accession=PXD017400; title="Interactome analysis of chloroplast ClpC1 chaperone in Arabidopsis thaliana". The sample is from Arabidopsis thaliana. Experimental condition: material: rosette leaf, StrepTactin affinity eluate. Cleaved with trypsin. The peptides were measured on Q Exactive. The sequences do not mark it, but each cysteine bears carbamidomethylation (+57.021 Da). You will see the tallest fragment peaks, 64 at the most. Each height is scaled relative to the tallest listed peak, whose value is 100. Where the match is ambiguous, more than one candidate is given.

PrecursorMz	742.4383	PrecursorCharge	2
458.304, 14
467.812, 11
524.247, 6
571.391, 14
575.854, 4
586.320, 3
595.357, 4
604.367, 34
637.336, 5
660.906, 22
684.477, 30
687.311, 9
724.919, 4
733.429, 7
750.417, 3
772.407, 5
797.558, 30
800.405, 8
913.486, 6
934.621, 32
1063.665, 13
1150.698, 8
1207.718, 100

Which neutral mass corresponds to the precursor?
In daltons, 1482.862, from (m/z − 1.00728) × 2.

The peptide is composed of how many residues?
13 residues.

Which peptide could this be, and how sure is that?
YIGSEHLLLGLLR
Match probability: 0.99

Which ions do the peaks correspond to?
458.304 y4, 571.391 y5, 684.477 y6, 797.558 y7, 934.621 y8, 467.812 y8²⁺, 1063.665 y9, 1150.698 y10, 575.854 y10²⁺, 1207.718 y11, 604.367 y11²⁺, 660.906 y12²⁺, 687.311 b6, 800.405 b7, 913.486 b8, 595.357 y11-H2O²⁺, 733.429 parent-H2O²⁺

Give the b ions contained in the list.
b6, b7 and b8.